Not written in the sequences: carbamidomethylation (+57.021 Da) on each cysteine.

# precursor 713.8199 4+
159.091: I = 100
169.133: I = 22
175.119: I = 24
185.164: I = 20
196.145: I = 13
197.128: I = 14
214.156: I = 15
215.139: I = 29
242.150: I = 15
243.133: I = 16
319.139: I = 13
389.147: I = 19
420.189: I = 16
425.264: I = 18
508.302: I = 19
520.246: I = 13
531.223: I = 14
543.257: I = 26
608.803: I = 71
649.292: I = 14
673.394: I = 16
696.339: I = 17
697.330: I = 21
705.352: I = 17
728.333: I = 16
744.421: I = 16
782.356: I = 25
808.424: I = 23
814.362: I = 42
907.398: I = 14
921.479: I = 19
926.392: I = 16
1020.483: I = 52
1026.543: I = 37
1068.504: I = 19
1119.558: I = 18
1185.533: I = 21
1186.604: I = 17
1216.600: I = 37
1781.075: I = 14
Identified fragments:
175.119: y1 +R
425.264: y3 +HL
808.424: y6 +HVM(+15.99)
728.333: y12^2+
814.362: y14^2+ +GD
907.398: y15^2+ +W
243.133: b2 +IE
520.246: b4 +NY
926.392: b7 +QYD
508.302: y4-CH4SO
1020.483: y8-NH3
696.339: y12-CH4SO^2+
782.356: y14-CH4SO^2+
215.139: a2
159.091: imm(W)
Shortlist:
* IENYQYDLWGDSTETNDHVM(+15.99)HLR, fairly high
Calculated mass: 2851.2508 Da; Error: -0.1 ppm; Explained intensity: 45%; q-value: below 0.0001; Organism: Saccharomyces cerevisiae; Measured neutral mass: 2851.250 Da; Order not fixed by the main ion series: I1-E2, N3-Y4, Q5-D7, G10-D11, S12-D17, H18-M20, H21-L22

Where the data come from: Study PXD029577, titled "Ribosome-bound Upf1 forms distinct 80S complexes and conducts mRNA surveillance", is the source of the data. Sample origin: Saccharomyces cerevisiae. Digestion of the proteins employed trypsin.